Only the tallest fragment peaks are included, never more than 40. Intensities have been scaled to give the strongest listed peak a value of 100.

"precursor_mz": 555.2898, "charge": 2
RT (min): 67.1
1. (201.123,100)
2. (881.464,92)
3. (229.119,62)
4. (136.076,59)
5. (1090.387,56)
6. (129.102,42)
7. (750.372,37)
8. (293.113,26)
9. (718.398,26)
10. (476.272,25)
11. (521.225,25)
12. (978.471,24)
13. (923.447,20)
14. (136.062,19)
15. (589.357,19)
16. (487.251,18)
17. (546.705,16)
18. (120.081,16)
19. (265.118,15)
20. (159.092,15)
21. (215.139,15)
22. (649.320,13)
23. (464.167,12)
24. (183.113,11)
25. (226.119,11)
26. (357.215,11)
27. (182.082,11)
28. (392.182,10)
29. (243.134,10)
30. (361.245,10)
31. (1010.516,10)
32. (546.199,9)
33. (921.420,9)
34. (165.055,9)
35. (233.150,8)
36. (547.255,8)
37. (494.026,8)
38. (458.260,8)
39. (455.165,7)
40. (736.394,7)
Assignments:
136.08 → imm. Y
201.12 → a2
215.14 → y2-H2O
229.12 → b2
233.15 → y2
243.13 → int(EI)
265.12 → int(EY-CO)
293.11 → int(EY)
357.22 → int(IDK)
361.25 → y3
392.18 → b3
458.26 → y4-H2O
476.27 → y4
521.23 → b4
589.36 → y5
718.40 → y6
881.46 → y7
978.47 → b8
Sequence: VEYEIDKTL
Probability: 99%
Runners-up: nothing close
Modifications: none
Theoretical neutral mass: 1108.5652 Da
Precursor error: -0.1 ppm
Matched intensity: 60%
Bond coverage: 7 of 8
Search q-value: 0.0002
From protein: Isoleucine--tRNA ligase, cytoplasmic (IARS1, P41252)
Residues: 92-100
Organism: Homo sapiens
Measured neutral mass: 1108.565 Da
Residues whose order the peaks leave open: V1-E2

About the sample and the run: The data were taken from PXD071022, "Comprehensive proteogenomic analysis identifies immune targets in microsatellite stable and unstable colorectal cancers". Sample from Homo sapiens. Conditions of this sample: material: primary tumor tissue (large intestine); clinical group: mucinous adenocarcinoma; extract: HLA class I peptides (W6/32 immunoprecipitation). No protease was used to prepare these peptides. The spectra were recorded on Orbitrap Ascend.